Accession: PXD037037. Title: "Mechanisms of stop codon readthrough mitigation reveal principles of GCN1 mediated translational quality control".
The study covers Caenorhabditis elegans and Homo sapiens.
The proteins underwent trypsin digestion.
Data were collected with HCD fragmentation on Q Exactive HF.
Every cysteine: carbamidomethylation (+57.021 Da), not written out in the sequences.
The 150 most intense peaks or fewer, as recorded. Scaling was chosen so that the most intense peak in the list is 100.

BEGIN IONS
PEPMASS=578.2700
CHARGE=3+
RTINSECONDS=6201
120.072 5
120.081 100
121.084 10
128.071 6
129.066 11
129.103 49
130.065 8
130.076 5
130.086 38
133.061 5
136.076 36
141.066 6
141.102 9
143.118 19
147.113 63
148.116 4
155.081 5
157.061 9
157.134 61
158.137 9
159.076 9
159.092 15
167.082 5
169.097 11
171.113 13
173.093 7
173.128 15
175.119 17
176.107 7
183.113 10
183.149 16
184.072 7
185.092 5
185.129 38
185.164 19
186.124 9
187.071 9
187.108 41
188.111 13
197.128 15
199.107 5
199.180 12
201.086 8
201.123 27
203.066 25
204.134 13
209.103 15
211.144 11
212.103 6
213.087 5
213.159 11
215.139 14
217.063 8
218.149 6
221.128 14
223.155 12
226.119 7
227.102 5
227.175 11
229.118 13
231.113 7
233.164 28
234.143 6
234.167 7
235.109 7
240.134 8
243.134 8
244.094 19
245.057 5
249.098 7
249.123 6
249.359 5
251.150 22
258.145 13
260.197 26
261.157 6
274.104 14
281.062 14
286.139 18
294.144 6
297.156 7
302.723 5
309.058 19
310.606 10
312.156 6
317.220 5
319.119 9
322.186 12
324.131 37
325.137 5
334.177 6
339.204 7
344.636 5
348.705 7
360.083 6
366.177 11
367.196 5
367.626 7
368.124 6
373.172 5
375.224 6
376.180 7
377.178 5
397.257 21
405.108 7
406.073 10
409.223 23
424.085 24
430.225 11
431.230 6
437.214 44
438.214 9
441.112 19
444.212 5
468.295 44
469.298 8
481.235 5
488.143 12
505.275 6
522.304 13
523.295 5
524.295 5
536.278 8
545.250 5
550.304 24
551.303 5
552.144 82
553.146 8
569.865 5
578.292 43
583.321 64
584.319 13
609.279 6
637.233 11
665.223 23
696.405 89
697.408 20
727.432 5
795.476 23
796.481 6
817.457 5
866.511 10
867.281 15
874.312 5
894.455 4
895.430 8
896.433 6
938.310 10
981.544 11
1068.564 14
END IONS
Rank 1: M(+15.99)CDQ(+0.98)ISDAVLDAHLK 65%
Observed mass: 1731.788 Da
Interpreted peaks: 129.10 = y1-H2O, 130.09 = y1-NH3, 147.11 = y1, 148.12 = y1 M+1, 260.20 = y2, 274.10 = int. SDA, 286.14 = int. DAV, 322.19 = int. AHL, 324.13 = int. DAH, 325.14 = int. DAH M+1, 348.71 = y6²⁺, 373.17 = int. SDAV, 397.26 = y3, 405.11 = int. CDQ(+0.98), 437.21 = int. LDAH, 438.21 = int. LDAH M+1, 468.30 = y4, 469.30 = y4 M+1, 488.14 = b4-CH4SO, 552.14 = b4, 553.15 = b4 M+1, 583.32 = y5, 584.32 = y5 M+1, 637.23 = a5, 665.22 = b5, 696.41 = y6, 697.41 = y6 M+1, 795.48 = y7, 796.48 = y7 M+1, 866.51 = y8, 867.28 = b7, 938.31 = b8, 981.54 = y9, 1068.56 = y10